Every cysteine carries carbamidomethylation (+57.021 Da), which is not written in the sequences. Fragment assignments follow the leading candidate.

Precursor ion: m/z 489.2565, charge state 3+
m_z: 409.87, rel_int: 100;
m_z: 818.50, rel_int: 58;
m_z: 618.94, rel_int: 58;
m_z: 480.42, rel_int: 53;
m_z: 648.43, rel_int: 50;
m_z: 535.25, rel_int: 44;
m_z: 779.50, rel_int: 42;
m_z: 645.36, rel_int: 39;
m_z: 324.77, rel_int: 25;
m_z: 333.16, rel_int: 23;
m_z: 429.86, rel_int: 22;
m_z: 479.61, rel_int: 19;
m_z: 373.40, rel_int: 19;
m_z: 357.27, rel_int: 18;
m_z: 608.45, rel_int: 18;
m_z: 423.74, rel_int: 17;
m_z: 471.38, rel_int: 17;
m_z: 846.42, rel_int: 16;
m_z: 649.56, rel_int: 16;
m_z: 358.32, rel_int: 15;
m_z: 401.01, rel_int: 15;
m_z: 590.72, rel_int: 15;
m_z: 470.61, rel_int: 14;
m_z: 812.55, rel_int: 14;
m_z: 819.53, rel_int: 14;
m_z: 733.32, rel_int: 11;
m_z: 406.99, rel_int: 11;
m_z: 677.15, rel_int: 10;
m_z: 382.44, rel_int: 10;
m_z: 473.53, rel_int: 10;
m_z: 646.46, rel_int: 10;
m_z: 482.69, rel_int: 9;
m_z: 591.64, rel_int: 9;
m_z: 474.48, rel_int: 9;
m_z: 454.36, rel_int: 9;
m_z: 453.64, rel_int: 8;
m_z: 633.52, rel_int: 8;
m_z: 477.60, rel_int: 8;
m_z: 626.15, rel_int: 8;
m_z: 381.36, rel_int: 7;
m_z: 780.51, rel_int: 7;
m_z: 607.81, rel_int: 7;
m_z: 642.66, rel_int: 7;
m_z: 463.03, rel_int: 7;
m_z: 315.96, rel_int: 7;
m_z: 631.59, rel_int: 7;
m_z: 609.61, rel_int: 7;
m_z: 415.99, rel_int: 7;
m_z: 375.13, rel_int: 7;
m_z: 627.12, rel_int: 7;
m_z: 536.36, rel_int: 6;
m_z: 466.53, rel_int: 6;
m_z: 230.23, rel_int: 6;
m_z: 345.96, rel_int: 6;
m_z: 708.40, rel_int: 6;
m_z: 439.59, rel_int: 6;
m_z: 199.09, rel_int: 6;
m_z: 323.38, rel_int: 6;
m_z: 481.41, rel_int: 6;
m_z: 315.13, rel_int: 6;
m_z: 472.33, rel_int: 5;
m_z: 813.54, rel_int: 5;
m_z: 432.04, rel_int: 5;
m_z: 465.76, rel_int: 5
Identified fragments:
230.23  y2 +PN
608.45  y6
818.50  y8 +PL
409.87  y8^2
466.53  y9^2 +L
535.25  b5
648.43  b6 +L
324.77  b6^2
373.40  b7^2 +P
429.86  b8^2 +L
618.94  b12^2
357.27  y4-NH3
536.36  b5 13C
609.61  y6 13C
649.56  b6 13C
819.53  y8 13C
Peptide call: RAGSYLPLPHGSPN (strong)
Mods: none | Formula: C65H100N20O19 | Precursor error: +0.2 ppm | Share of listed intensity explained: 45% | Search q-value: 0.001

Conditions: Species of origin: Homo sapiens. Digestion protease: chymotrypsin. These spectra were measured on LTQ Orbitrap Velos. Fragment masses are of low resolution, good to about 0.5 m/z.